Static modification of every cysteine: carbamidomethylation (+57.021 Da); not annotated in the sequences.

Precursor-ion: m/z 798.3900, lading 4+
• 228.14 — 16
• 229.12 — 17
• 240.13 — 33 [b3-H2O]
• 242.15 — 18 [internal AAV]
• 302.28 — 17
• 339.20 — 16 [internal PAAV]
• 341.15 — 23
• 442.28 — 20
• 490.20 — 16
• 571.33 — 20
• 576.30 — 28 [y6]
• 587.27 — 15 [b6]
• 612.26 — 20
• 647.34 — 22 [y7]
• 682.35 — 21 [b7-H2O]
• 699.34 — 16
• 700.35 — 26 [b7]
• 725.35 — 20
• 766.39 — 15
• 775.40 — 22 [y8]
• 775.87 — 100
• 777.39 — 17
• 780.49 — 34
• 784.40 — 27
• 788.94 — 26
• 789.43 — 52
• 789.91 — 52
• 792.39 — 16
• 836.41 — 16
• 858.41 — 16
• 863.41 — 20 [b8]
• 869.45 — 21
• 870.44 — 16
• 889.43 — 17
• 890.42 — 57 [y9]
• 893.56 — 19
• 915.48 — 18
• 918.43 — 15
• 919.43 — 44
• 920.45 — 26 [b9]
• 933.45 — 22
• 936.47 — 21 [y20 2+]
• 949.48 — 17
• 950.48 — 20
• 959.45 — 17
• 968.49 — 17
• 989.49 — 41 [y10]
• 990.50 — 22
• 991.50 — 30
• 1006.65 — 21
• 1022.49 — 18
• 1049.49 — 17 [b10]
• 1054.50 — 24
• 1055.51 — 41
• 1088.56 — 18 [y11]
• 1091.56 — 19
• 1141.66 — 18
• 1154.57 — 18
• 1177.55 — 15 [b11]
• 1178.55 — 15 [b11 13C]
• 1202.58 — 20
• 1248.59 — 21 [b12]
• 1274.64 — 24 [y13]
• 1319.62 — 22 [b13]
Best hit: LGSAEEIYGEQAAPAAVSTAGEVVDQAGEATAK
Probability correct: 0.90
Alternatives: none in contention
Mods: none; Chemical formula: C135H216N36O53; Calculated monoisotopic mass: 3189.5313 Da; Mass error: -0.1 ppm; Share of listed intensity explained: 33%; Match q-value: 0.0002; Protein: MscS Mechanosensitive ion channel (Esi_0012_0102, D8LDI5); Position in protein: 27-59; Neutral mass: 3189.531 Da; Order not shown by the fragments: L1-E6, P14-A20, G21-E22, G28-K33

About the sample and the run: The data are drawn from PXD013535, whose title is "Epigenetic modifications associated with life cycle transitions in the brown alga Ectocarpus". This sample is of Ectocarpus siliculosus origin. Peptides were produced with trypsin as the protease. Precursors were fragmented using HCD; instrument: Q Exactive HF-X.